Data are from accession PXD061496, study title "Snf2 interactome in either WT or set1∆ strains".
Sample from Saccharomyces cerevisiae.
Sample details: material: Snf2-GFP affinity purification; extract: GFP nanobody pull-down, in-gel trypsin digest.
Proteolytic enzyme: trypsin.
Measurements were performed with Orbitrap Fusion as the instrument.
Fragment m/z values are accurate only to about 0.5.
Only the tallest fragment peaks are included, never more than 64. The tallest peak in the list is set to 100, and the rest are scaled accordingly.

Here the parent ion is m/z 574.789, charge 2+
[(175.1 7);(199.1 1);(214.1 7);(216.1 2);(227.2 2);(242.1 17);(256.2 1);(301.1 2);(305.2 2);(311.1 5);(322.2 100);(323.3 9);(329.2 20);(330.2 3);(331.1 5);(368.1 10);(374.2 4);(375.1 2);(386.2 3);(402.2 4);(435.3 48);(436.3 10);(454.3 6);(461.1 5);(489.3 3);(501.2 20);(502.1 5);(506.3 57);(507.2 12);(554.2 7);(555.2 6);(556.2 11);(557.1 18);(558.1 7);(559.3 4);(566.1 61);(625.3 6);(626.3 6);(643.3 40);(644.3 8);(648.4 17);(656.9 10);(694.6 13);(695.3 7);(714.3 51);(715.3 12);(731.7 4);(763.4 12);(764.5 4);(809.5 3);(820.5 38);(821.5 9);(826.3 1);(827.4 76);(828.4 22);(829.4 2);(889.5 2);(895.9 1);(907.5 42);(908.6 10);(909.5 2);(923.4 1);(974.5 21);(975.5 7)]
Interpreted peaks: 175.1: y1, 322.2: y2, 435.3: y3, 506.3: y4, 648.4: y6, 763.4: y7, 820.5: y8, 907.5: y9, 454.3: y9^2, 242.1: b2, 329.2: b3, 386.2: b4, 501.2: b5, 643.3: b7, 714.3: b8, 827.4: b9, 974.5: b10, 305.2: y2-NH3, 489.3: y4-NH3, 889.5: y9-H2O, 311.1: b3-H2O, 368.1: b4-H2O, 554.2: b6-H2O, 625.3: b7-H2O, 626.3: b7-NH3, 809.5: b9-H2O, 214.1: a2, 301.1: a3, 566.1: precursor-H2O^2, 436.3: y3 isotope, 502.1: b5 isotope, 507.2: y4 isotope, 644.3: b7 isotope, 715.3: b8 isotope, 764.5: y7 isotope, 821.5: y8 isotope, 828.4: b9 isotope, 908.6: y9 isotope, 975.5: b10 isotope
Interpretation: [Formyl]-NVSGDAAALFR (confidence 0.90)
Intensity explained: 86%; Observed mass: 1147.563 Da